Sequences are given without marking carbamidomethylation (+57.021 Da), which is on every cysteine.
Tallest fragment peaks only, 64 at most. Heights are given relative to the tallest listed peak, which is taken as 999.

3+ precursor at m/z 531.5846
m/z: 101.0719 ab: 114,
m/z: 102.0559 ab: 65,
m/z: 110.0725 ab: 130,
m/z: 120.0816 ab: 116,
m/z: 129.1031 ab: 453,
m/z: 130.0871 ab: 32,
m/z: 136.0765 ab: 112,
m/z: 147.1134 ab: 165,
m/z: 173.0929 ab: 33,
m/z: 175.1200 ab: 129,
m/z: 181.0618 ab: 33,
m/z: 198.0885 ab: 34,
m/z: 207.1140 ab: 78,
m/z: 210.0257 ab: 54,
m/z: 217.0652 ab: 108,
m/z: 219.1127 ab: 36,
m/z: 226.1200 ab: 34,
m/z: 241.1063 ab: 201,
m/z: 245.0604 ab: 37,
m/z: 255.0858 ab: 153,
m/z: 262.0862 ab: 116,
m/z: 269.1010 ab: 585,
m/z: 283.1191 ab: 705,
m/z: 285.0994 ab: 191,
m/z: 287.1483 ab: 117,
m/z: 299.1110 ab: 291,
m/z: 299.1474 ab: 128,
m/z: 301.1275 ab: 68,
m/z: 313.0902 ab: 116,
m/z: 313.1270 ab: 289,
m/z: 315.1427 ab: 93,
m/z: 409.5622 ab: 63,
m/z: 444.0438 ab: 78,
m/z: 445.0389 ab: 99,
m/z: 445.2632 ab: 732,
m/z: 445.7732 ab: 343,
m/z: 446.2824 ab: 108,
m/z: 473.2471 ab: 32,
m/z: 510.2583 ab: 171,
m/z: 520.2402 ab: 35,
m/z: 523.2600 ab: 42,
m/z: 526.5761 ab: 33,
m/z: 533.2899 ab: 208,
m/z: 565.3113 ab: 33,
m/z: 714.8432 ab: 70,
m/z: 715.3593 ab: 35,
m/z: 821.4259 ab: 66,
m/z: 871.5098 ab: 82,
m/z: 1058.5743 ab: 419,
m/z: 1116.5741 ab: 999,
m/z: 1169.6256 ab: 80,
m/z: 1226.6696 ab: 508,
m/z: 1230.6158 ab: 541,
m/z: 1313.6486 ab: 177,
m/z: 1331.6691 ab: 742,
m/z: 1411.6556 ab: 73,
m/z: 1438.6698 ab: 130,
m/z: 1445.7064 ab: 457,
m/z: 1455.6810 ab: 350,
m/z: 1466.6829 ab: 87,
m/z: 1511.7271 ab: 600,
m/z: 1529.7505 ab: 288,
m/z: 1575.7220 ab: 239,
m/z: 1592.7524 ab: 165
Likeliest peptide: M(ox)NTNPSRGPYHFR (confidence 99%)
Elemental formula: C68H101N23O20S
Calculated monoisotopic mass: 1591.7314 Da
Precursor error: +0.4 ppm
Matched intensity: 31%
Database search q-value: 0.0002
Measured neutral mass: 1591.732 Da
Annotation: 110.0725 (imm. H), 120.0816 (imm. F), 136.0765 (imm. Y), 175.1200 (y1), 198.0885 (b2-CH4SO), 245.0604 (b2-NH3), 262.0862 (b2), 510.2583 (y8(2+)), 714.8432 (y12-NH3(2+)), 1116.5741 (y9), 1230.6158 (y10), 1313.6486 (y11-H2O), 1331.6691 (y11), 1445.7064 (y12), 1592.7524 (parent)

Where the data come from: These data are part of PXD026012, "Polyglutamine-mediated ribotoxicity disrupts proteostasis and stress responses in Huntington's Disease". Species in the dataset: Homo sapiens and Mus musculus. Conditions of this sample: method: HCD, Orbitrap MS/MS peak list (MaxQuant). The enzyme used for digestion was trypsin. The peak lists were processed by MaxQuant, which moves fragments of known charge to their 1+ m/z.